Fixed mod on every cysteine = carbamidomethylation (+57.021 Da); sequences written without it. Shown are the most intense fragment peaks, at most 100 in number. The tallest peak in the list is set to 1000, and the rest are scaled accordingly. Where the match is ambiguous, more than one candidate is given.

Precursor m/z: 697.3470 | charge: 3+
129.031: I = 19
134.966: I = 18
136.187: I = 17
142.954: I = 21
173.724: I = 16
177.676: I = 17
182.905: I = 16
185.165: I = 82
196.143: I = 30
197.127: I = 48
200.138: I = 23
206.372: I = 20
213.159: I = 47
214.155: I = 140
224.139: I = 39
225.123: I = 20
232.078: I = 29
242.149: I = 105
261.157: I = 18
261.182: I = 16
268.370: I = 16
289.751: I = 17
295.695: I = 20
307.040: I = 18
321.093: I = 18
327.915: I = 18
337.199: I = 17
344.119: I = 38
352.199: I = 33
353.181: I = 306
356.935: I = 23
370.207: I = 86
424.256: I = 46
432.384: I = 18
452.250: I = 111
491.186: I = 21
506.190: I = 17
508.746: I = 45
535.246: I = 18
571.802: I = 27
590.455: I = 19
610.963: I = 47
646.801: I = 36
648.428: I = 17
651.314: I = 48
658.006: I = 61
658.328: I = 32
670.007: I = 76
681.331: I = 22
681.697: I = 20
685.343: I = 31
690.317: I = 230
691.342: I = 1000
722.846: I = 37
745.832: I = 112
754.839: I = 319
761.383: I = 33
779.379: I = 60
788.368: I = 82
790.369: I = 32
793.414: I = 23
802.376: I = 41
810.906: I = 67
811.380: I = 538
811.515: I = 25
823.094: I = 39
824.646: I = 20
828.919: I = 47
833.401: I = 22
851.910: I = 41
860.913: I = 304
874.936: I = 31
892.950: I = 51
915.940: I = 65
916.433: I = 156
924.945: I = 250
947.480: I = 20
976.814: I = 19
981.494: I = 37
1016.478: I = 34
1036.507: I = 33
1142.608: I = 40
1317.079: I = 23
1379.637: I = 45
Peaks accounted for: y6 = 651.314, y7 +H = 788.368, y8 +K[+100.0160] = 1016.478, y8^2 = 508.746, y10^2 +FE = 646.801, y11 +S = 1379.637, y11^2 = 690.317, y12^2 +E = 754.839, y13^2 +I = 811.380, y14^2 +V = 860.913, y15^2 +Q = 924.945, y16^2 +L = 981.494, b2 +QL = 242.149, b3 +Q = 370.207, y2-18 = 200.138, y12-18^2 = 745.832, y13-64^2 = 779.379, y13-18^2 = 802.376, y14-64^2 = 828.919, y14-18^2 = 851.910, y15-64^2 = 892.950, y15-18^2 = 915.940, y15-17^2 = 916.433, b2-18 = 224.139, b2-17 = 225.123, b3-18 = 352.199, b3-17 = 353.181, b4-17 = 452.250, a2 = 214.155, parent-18^3 = 691.342, VI-28 internal = 185.165, VI internal = 213.159
Match: QLQVIESFEK[+100.0160]HAM[+15.9949]TNAK
Confidence: 95%
Formula: C90H144N24O31S
Theoretical neutral mass: 2089.0150 Da
Neutral mass: 2089.019 Da
Order not shown by the fragments: F8-E9, A12-K17

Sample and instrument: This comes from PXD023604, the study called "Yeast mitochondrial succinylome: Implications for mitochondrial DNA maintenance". Sample species: Saccharomyces cerevisiae. Sample details: material: mitochondria (mitoplasts); genotype: wild type; extract: anti-succinyllysine enrichment. The digestion used trypsin. These are HCD spectra acquired on LTQ Orbitrap Elite.